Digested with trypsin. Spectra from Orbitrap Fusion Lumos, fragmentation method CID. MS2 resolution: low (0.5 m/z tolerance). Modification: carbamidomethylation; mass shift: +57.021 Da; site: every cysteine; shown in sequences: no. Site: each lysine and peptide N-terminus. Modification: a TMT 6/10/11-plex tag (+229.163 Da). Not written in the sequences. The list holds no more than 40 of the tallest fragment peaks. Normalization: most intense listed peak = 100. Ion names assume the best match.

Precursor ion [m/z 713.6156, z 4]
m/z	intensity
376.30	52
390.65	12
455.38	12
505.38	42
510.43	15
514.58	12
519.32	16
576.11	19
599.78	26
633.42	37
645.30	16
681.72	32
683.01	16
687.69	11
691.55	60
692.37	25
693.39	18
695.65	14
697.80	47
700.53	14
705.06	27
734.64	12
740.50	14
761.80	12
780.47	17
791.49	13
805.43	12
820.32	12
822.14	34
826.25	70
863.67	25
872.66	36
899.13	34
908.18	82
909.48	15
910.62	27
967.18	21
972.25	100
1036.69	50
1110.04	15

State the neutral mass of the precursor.
2850.433 Da, where the mass equals 4 times (m/z − 1.00728).

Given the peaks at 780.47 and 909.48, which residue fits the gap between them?
Measured gap 129.01 versus residue mass 129.04: a match to glutamate (E).

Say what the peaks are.
376.30 y1 +K, 505.38 y2 +E, 633.42 y3 +Q, 780.47 y4 +M[+15.9949], 909.48 y5 +E, 455.38 y5++, 519.32 y6++ +Q, 791.49 b5, 514.58 b7++ +VH, 700.53 b10++ +VLC, 822.14 b12++ +DQ, 872.66 b13++ +T, 908.18 b14++ +A, 972.25 b15++ +Q, 1036.69 b16++ +E, 1110.04 b17++ +M[+15.9949], 899.13 b14-H2O++, 863.67 y12++ or b13-H2O++

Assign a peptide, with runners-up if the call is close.
LLGYDVHVLCDQTAQEM[+15.9949]QEK
Confidence: secure, 99%

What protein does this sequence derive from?
Caspase-2 (CASP2, P42575), residues 235 to 254.

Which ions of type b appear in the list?
b5, b7, b10, b12, b13, b14, b15, b16 and b17.

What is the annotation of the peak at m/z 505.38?
Ion y2 is the peak at m/z 505.38: the last 2 residues (EK), charge 1+.

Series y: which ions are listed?
y1, y2, y3, y4, y5 and y6.